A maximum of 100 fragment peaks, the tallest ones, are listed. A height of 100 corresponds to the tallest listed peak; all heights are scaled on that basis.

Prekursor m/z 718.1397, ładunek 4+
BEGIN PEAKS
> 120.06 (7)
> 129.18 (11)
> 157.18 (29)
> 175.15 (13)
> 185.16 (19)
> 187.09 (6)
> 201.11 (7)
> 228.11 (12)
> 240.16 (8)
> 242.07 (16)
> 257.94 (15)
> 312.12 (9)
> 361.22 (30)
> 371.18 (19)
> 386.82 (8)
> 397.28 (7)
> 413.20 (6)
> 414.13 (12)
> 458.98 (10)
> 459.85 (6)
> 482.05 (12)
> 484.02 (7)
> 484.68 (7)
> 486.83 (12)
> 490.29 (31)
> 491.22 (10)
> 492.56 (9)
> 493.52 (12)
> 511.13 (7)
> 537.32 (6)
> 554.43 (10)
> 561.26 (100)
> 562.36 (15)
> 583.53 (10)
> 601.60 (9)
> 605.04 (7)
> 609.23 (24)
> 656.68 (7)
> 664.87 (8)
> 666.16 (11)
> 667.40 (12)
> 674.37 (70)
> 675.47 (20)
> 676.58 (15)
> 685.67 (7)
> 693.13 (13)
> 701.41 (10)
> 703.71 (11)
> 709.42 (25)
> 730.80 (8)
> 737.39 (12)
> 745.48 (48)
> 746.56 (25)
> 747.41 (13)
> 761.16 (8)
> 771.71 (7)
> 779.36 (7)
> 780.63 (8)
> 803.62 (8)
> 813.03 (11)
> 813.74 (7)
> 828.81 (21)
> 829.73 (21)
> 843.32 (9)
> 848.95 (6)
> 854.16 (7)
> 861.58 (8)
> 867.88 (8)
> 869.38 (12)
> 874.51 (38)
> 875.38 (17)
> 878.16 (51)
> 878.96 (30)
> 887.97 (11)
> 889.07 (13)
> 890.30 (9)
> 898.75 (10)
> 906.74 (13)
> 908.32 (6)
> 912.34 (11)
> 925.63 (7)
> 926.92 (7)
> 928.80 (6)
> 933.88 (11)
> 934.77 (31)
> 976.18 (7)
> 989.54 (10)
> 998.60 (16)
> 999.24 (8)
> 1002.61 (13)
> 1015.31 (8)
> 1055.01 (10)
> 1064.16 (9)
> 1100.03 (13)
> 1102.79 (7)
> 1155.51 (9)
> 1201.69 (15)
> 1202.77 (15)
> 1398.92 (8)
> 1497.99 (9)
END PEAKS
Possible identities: {"AIEGIVKDYLVKNPDVLQEAIAEGER": 0.99}
Calculated mass: 2868.5233 Da; Precursor error: +2.2 ppm; Cleavages seen: 15 of 25; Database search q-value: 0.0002; Observed mass: 2868.530 Da; Order not fixed by the main ion series: A1-I2, E3-G4, I5-Y9, K12-D15, G24-E25
Matched peaks:
y1	175.15
y3	361.22
y4	490.29
y5	561.26
y6	674.37
y7	745.48
y8	874.51
y9	1002.61
b2	185.16
b4	371.18
b9	989.54
b10	1102.79
b11	1201.69
b11²⁺	601.60
b15²⁺	828.81
b16²⁺	878.16
b17²⁺	934.77
b18²⁺	998.60
b19³⁺	709.42
b21²⁺	1155.51
b17-H2O²⁺	925.63
a2 or y1-H2O	157.18
y4 iso1	491.22
y5 iso1	562.36
y6 iso1	675.47
y7 iso1	746.56
y8 iso1	875.38

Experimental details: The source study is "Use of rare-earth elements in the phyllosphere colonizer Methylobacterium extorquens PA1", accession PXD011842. Derived from Methylorubrum extorquens PA1. Sample conditions: strain: PA1; material: bacterial cells. Enzyme: trypsin. Instrument = Orbitrap Fusion; fragmentation = HCD. Fragments were measured at unit resolution, so match them within 0.5 m/z.